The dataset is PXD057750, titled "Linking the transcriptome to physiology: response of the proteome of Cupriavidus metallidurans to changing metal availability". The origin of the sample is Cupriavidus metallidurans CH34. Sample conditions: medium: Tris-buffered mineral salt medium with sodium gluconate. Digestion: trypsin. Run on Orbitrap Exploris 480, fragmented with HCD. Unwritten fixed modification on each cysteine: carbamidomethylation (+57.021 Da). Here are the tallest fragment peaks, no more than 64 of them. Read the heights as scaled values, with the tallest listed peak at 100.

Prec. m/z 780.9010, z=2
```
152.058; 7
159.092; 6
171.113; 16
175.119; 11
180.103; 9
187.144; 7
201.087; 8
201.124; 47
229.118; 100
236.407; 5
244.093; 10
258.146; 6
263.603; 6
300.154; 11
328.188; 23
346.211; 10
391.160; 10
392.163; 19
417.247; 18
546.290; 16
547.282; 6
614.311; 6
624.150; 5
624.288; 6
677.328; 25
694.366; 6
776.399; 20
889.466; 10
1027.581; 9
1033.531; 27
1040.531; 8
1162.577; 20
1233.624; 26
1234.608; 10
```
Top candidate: VEVAEGSLVMEAAQK
Certainty: 99%
Modifications: none
Precursor error: +0.6 ppm
Backbone bonds with an ion: 9 of 14
Protein match: NADH-quinone oxidoreductase (nuoG, Q1LPV7)
Location: 11-25
Organism: Cupriavidus metallidurans
Neutral mass: 1559.787 Da
Marked peaks: 346.211 (y(3)), 417.247 (y(4)), 546.290 (y(5)), 677.328 (y(6)), 776.399 (y(7)), 1033.531 (y(10)), 1162.577 (y(11)), 1233.624 (y(12)), 229.118 (b(2)), 328.188 (b(3)), 258.146 (y(2)-NH3), 201.124 (a(2)), 171.113 (internal VA), 201.087 (internal AE), 300.154 (internal EVA)